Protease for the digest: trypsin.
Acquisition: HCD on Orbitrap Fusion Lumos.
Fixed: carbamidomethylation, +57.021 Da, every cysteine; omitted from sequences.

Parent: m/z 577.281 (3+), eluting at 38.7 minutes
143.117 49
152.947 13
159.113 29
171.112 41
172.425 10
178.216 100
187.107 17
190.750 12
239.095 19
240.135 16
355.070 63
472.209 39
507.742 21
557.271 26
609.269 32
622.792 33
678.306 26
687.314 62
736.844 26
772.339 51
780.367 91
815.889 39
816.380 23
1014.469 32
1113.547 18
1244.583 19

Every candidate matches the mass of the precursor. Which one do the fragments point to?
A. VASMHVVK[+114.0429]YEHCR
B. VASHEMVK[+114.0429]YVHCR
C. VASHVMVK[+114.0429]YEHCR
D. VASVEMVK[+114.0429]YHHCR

D; VASVEMVK[+114.0429]YHHCR. Matched b and y ions: 5 for A, 5 for B, 5 for C and 14 for D.

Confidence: 99%
Marked peaks: 780.367 = y11++, 687.314 = y9++, 772.339 = y5, 143.117 = a2, 171.112 = b2, 815.889 = y12++, 472.209 = y3, 622.792 = y8++, 609.269 = y4, 1014.469 = y6, 159.113 = int SV-CO, 678.306 = y9-H2O++, 736.844 = y10++, 557.271 = y7++, 507.742 = y6++, 1244.583 = y8, 1113.547 = y7, 187.107 = int SV, 240.135 = b3-H2O